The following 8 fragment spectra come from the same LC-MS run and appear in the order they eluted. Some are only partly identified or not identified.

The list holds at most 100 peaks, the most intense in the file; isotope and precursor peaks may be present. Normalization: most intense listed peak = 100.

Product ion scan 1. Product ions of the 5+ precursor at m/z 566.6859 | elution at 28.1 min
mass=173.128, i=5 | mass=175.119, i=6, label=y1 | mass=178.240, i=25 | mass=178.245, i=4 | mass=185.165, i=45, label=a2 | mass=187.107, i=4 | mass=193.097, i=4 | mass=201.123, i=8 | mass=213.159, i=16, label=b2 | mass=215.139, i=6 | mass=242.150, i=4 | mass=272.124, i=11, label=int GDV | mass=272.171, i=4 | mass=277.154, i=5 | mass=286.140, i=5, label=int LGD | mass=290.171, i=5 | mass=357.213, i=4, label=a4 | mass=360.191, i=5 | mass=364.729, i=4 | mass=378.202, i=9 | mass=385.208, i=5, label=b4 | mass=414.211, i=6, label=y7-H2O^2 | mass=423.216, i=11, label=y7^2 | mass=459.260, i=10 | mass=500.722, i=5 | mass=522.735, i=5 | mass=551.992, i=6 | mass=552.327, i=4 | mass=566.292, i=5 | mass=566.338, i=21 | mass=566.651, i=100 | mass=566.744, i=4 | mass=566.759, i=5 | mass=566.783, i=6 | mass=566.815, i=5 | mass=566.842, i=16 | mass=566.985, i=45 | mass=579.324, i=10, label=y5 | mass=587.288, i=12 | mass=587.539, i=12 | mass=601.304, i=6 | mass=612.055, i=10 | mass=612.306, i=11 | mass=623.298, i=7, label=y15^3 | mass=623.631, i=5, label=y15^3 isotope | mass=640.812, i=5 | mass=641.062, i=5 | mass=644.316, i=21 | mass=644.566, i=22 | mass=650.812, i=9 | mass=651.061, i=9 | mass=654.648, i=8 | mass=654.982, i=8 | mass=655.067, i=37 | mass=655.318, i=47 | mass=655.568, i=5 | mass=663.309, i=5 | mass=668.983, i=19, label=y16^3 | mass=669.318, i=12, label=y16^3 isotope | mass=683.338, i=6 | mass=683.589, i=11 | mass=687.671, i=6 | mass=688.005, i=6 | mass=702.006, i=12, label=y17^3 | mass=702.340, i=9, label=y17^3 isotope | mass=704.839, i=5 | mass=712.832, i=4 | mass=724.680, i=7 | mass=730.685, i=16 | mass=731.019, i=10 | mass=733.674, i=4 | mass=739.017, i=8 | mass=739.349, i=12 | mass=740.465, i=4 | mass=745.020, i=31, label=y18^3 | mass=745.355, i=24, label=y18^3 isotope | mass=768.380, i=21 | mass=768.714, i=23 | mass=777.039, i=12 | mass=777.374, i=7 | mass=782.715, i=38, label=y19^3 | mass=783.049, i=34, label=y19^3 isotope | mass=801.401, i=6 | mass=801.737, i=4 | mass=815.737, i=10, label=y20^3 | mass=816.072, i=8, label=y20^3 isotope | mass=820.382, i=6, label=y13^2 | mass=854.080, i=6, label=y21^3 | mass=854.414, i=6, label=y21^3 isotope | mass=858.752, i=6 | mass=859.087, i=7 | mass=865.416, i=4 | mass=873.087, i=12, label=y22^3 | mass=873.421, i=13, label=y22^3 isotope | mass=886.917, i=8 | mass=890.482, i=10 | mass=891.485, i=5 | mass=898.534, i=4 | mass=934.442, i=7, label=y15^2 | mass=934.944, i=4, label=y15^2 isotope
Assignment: VLGDVIEVHGK[Carbamyl]HEERQDEHGFISR
Confidence in the match: 85%
Not ruled out: n/a

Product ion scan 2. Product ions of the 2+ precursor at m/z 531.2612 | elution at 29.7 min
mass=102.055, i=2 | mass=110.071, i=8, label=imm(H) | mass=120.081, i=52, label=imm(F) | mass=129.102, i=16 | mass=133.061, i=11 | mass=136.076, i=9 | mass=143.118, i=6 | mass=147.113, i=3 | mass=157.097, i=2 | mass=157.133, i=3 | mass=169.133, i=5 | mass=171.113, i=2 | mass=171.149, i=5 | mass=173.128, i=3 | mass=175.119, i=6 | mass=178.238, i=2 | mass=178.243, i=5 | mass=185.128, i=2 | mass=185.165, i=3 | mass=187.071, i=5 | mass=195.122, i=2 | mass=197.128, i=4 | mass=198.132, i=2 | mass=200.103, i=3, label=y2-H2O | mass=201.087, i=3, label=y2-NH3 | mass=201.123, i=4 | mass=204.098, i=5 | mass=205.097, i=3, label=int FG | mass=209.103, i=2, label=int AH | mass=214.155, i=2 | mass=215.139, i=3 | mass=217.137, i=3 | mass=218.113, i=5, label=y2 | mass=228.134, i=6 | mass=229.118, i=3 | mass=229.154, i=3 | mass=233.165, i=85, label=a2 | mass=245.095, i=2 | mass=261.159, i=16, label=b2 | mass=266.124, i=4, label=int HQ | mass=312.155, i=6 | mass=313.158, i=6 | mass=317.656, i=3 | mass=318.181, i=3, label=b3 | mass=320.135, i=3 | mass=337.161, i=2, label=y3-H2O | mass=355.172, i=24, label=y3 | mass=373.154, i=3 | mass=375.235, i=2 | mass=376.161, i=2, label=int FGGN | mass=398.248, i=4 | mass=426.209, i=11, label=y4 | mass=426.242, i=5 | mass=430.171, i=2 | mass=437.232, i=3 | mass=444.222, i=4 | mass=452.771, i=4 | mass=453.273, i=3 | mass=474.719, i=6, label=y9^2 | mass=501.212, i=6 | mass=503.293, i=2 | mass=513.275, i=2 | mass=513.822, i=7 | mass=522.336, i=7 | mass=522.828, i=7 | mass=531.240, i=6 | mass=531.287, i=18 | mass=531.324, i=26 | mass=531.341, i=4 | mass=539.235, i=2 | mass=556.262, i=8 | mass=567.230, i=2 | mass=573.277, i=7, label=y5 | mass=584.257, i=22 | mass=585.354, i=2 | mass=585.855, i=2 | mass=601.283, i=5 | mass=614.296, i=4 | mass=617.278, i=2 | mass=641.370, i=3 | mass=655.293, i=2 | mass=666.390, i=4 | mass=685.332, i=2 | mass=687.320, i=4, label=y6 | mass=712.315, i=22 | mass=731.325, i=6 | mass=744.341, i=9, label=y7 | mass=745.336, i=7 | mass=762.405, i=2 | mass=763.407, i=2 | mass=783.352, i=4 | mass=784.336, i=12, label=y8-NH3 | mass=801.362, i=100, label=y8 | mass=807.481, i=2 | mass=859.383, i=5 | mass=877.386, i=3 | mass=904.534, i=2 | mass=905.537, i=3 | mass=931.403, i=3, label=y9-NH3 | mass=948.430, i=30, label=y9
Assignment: LFGGNFAHQA
Confidence in the match: 99%
Not ruled out: n/a

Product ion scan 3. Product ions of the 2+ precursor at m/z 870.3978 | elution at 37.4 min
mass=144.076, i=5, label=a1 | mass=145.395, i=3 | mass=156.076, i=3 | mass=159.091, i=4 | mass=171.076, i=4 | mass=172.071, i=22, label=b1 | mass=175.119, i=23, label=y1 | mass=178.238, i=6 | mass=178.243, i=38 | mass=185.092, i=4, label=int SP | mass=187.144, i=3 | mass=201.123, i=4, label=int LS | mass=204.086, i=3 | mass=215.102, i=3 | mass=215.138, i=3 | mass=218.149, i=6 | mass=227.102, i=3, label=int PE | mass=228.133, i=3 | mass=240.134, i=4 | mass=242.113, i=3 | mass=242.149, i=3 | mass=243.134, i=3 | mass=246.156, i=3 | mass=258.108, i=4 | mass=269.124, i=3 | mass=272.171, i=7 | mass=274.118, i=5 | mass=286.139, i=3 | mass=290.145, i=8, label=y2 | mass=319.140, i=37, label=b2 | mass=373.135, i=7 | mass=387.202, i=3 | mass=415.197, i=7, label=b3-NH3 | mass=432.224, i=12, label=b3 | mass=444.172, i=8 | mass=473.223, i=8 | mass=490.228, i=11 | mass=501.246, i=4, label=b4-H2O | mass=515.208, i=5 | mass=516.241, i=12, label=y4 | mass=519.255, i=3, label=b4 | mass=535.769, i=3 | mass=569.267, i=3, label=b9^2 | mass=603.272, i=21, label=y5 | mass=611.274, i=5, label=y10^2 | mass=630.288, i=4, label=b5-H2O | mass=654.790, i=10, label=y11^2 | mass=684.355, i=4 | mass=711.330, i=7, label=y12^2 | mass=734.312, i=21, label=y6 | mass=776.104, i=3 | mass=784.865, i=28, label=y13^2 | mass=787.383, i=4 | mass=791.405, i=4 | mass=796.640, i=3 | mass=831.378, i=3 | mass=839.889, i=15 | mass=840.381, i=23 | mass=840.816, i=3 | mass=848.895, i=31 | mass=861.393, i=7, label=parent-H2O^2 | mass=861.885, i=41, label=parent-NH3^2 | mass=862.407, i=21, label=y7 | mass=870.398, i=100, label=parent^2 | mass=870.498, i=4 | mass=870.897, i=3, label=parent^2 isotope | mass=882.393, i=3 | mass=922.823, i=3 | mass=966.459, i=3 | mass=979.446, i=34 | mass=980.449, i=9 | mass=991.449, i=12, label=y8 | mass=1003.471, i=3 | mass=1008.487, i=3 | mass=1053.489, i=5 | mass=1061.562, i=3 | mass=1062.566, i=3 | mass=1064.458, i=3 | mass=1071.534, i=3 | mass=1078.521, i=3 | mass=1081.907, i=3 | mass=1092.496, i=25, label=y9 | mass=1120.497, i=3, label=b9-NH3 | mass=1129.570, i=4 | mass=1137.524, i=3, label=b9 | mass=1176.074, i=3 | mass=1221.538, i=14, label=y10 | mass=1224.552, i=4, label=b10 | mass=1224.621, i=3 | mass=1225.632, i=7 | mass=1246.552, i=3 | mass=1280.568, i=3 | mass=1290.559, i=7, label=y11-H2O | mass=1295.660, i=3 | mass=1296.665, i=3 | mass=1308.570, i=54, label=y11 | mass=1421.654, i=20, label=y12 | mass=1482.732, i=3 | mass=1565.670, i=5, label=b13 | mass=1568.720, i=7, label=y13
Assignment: [Carbamyl]-QFLSETEKMSPEDR
Confidence in the match: 90%
Not ruled out: n/a

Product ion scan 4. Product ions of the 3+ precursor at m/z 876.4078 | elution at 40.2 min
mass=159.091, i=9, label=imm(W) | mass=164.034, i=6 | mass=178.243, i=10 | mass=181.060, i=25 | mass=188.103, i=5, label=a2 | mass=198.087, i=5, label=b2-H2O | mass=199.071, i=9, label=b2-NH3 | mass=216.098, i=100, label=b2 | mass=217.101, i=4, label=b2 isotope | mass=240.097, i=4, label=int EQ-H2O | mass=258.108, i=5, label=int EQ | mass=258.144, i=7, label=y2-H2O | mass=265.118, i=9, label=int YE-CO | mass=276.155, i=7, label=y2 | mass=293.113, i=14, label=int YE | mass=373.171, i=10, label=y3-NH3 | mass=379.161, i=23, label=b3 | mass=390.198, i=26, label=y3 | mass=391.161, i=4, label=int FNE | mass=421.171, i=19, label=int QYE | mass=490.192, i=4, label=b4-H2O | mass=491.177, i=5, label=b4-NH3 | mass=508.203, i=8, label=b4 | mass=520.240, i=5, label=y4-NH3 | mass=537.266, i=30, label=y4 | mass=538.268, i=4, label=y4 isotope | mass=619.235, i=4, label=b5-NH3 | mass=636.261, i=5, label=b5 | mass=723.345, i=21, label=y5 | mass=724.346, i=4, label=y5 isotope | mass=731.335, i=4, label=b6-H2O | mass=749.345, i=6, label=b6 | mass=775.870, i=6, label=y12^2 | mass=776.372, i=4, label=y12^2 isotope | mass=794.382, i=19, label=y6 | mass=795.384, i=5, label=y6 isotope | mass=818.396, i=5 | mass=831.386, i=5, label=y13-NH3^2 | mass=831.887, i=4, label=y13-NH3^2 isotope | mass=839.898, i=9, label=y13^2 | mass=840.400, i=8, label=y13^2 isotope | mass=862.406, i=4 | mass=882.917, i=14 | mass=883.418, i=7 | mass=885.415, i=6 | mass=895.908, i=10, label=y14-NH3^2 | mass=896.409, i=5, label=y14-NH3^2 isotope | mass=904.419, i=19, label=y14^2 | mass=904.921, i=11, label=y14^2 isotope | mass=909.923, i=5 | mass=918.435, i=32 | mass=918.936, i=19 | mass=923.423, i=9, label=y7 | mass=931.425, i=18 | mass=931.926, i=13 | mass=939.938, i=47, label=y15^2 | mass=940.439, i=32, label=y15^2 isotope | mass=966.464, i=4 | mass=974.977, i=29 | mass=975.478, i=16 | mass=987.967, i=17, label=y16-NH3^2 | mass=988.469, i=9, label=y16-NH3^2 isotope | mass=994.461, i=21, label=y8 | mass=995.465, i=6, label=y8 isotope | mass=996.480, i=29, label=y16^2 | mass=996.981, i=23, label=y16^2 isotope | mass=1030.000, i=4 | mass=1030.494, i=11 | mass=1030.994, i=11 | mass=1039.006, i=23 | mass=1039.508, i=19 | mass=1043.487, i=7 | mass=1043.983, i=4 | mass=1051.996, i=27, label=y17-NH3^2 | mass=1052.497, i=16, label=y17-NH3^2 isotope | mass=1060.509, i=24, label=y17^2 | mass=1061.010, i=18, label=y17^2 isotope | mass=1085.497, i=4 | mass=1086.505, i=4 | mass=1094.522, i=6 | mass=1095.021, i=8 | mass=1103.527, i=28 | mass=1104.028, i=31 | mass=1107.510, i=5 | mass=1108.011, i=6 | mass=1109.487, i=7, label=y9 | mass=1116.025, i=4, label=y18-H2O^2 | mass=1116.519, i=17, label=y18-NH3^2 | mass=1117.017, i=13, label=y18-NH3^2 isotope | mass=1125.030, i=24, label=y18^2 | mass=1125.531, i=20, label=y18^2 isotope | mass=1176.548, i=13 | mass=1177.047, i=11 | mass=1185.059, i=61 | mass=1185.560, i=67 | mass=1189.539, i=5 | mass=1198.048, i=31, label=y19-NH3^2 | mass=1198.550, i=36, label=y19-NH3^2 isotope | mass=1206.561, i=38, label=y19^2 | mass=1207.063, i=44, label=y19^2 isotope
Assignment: SQYEQLAEQNRK[Carbamyl]DAEAWFNEK
Confidence in the match: 85%
Not ruled out: n/a

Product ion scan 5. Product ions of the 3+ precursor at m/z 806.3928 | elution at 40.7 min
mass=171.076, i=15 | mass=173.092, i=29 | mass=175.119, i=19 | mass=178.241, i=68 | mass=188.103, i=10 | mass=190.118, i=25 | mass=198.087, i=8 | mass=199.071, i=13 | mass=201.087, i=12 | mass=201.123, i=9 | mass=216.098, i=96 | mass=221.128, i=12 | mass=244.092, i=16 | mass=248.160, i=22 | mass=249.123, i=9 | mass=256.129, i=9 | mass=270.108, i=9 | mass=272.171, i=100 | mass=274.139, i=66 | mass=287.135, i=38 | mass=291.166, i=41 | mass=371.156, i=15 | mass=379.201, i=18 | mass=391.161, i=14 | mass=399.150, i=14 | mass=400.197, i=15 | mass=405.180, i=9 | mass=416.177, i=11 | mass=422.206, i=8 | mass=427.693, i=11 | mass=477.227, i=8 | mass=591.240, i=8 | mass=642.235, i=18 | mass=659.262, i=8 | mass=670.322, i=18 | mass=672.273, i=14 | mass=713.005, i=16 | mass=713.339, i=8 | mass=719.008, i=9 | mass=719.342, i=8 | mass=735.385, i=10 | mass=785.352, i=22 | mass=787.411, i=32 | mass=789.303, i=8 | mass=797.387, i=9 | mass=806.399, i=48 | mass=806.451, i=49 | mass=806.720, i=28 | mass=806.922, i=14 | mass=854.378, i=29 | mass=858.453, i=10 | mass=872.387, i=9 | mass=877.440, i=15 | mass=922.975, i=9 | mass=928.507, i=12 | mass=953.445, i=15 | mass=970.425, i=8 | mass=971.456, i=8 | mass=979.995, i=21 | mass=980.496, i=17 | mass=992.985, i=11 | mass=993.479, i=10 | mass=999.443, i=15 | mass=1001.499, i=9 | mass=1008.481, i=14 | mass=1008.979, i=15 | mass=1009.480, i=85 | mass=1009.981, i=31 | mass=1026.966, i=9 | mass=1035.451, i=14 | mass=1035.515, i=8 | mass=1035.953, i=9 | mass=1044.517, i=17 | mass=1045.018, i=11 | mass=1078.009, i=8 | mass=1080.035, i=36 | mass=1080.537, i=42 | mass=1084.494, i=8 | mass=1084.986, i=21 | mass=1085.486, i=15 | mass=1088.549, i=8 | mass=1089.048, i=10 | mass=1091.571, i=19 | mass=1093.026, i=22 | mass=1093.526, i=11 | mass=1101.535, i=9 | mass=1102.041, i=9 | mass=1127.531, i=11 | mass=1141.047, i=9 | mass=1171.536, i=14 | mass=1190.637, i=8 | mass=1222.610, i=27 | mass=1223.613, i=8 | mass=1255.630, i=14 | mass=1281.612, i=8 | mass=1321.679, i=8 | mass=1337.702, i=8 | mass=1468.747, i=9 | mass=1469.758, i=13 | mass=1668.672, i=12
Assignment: unassigned

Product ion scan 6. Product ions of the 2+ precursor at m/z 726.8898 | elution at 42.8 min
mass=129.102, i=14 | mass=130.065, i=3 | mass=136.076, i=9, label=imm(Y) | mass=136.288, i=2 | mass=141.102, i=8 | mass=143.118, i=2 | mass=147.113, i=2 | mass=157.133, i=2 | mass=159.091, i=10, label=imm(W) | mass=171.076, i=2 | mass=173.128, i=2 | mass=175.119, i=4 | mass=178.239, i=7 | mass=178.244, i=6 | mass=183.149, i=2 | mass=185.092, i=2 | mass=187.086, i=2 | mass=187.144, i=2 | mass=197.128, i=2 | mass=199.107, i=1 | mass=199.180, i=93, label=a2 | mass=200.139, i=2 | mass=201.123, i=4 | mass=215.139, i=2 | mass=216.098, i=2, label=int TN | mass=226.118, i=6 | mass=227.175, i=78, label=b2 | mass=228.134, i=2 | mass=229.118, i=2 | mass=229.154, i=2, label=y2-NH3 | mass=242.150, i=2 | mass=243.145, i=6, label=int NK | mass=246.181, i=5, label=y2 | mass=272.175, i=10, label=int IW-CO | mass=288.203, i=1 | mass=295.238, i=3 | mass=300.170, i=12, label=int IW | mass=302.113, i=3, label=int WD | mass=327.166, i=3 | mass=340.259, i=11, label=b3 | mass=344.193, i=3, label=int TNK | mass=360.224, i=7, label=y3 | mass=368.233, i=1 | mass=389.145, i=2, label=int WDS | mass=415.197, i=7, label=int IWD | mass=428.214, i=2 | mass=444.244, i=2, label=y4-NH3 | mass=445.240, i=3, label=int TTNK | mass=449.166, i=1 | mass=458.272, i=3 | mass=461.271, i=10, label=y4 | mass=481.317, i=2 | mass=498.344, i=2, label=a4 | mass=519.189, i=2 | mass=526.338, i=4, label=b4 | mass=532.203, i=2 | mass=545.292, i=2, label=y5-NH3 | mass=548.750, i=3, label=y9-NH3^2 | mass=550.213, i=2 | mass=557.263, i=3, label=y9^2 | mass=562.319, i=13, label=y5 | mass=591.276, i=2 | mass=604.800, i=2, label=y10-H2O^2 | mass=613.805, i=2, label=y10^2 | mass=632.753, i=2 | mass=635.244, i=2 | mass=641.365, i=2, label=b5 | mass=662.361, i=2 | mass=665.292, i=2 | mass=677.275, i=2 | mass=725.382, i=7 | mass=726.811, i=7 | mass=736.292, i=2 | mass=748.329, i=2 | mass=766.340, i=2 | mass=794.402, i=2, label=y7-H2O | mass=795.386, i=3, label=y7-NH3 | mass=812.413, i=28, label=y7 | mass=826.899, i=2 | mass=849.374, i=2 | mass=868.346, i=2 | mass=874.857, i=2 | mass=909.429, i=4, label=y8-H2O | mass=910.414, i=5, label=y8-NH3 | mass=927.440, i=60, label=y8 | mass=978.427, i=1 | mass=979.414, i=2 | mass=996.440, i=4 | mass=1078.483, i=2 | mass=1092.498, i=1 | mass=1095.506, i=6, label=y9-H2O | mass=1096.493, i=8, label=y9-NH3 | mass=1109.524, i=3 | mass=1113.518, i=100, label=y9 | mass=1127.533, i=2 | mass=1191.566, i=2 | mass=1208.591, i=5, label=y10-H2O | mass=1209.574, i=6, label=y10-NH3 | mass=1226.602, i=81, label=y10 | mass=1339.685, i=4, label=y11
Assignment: LIIWDSYTTNKV
Confidence in the match: 99%
Not ruled out: n/a

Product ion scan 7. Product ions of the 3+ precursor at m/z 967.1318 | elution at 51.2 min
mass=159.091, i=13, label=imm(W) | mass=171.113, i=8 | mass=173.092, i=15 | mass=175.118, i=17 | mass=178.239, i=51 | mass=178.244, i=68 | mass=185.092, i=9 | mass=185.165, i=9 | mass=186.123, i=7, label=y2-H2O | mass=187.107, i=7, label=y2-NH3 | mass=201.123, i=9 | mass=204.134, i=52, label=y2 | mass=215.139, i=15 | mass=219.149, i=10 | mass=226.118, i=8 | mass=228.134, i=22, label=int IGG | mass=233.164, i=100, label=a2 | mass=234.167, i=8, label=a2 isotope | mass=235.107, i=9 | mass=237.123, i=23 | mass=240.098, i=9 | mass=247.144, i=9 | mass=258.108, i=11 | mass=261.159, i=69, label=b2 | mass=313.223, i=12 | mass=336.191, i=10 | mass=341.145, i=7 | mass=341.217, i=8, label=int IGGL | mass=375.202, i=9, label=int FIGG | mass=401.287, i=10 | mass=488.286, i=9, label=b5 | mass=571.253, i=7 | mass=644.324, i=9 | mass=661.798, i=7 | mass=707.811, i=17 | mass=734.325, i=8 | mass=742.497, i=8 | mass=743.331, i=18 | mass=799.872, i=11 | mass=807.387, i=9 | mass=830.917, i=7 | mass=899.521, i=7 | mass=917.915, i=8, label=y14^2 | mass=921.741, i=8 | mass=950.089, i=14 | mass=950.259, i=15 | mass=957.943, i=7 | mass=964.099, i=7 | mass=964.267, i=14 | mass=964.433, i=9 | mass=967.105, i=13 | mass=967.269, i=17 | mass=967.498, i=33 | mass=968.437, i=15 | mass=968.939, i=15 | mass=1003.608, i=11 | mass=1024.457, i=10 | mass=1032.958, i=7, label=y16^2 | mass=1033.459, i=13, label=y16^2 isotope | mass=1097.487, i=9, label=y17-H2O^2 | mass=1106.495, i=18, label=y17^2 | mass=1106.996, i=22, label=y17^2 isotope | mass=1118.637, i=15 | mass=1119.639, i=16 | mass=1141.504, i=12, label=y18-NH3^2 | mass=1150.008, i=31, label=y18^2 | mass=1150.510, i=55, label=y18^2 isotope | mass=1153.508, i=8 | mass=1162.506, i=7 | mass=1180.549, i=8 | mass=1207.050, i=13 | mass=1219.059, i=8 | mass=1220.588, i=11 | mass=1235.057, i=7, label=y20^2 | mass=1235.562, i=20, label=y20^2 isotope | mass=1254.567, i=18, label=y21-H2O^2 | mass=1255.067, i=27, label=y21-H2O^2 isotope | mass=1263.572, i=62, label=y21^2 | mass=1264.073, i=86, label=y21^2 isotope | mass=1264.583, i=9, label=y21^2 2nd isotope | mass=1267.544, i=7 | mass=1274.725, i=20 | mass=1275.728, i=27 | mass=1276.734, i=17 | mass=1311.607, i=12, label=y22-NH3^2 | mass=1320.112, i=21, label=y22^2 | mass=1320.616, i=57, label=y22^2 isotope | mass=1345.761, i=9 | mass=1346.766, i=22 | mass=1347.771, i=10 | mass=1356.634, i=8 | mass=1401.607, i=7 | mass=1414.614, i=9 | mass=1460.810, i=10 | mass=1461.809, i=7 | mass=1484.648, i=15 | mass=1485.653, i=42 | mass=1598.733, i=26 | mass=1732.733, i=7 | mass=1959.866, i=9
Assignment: LFIGGLSFETTEESLRNYYEQW[Dioxidation]GK
Confidence in the match: 35%
Not ruled out: n/a

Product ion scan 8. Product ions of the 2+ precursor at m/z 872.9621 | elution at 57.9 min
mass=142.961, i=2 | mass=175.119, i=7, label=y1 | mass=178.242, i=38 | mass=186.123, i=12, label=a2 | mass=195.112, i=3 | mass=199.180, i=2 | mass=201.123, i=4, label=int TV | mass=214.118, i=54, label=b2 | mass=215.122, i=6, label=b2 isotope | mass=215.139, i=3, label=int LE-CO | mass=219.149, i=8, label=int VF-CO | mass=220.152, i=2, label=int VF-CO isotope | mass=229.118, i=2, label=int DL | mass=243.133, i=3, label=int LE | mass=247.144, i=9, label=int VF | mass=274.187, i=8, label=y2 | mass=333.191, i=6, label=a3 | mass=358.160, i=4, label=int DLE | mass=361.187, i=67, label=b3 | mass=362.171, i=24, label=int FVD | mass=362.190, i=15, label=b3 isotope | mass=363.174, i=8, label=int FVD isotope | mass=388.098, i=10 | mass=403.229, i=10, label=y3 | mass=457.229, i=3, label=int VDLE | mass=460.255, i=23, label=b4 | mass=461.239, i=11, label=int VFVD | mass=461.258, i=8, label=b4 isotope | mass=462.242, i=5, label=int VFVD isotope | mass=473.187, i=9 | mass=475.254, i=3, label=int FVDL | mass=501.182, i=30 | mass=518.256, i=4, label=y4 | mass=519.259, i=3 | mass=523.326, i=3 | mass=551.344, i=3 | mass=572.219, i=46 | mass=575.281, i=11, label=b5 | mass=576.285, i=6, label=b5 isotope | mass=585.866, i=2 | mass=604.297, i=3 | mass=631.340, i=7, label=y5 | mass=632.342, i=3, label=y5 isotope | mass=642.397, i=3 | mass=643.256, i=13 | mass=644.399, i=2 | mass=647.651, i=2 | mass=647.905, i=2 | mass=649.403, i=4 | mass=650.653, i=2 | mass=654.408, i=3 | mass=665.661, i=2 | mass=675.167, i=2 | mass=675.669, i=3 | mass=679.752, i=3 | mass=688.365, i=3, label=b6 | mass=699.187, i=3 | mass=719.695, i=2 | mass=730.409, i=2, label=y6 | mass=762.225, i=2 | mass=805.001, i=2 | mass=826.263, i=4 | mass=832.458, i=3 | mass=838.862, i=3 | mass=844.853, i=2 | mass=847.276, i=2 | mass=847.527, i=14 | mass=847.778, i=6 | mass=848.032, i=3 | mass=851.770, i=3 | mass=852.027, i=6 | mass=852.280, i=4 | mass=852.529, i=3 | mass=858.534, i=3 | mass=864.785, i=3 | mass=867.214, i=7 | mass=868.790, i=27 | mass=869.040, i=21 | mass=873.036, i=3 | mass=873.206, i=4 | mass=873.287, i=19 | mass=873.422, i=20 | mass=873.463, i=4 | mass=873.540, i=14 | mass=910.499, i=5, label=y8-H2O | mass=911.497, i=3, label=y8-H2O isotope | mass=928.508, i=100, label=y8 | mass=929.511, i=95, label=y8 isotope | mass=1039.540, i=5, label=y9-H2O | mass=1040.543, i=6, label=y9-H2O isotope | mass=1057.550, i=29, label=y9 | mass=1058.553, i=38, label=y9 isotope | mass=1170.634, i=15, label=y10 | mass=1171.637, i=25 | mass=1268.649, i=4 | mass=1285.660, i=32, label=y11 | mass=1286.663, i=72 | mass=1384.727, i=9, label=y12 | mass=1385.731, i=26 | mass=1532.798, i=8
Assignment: [Carbamyl]-AVFVDLEPTVIDEVR
Confidence in the match: 90%
Not ruled out: n/a

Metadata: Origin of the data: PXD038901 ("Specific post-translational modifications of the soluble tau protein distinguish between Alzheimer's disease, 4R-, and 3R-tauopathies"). The sample was obtained from Homo sapiens. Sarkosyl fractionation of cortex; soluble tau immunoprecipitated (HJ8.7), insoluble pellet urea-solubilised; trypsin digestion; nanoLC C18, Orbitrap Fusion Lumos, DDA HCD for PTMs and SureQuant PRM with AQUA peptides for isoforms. Digest: trypsin. Peptides were fragmented with HCD and the spectra were recorded on Orbitrap Fusion Lumos.